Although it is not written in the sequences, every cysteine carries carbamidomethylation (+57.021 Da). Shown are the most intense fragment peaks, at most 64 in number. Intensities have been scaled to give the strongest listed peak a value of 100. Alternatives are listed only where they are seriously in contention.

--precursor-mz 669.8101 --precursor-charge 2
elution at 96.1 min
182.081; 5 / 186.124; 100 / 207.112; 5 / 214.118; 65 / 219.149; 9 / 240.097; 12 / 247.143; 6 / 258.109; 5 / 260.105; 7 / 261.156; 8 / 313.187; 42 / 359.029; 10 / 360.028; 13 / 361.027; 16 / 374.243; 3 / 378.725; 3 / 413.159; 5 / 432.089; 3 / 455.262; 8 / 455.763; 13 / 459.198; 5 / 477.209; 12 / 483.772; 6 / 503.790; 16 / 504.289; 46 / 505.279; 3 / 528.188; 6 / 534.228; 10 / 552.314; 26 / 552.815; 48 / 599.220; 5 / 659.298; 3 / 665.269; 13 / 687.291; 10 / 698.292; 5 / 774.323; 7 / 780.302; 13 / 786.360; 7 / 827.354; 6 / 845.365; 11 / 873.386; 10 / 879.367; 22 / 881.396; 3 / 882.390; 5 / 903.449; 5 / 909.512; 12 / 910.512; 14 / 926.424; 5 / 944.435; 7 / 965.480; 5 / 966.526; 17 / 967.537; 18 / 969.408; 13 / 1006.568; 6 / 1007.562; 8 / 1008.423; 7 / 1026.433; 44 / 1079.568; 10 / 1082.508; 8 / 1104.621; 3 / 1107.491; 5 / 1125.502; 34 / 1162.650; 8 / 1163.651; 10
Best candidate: NVVFVDMGHSAY, 99%
Chemical formula: C60H87N15O18S
Theoretical neutral mass: 1337.6074 Da
Mass error: -1.3 ppm
Share of listed intensity explained: 45%
Organism: Homo sapiens
Precursor neutral mass: 1337.606 Da
Order taken from the database: N1-V2, H9-A11
Marked peaks:
186.124: a2
214.118: b2
1026.433: y9
313.187: b3
1125.502: y10
879.367: y8
665.269: y6
780.302: y7
477.209: y4
534.228: y5
219.149: int. VF-CO
1008.423: y9-H2O
247.143: int. VF
1107.491: y10-H2O
459.198: y4-H2O
413.159: int. MGHS
182.081: y1

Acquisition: The sample derives from Homo sapiens. The sample: material: cell lysate tryptic digest; method: 1D RP UHPLC-MS/MS, 180 min gradient. Fragmented by HCD.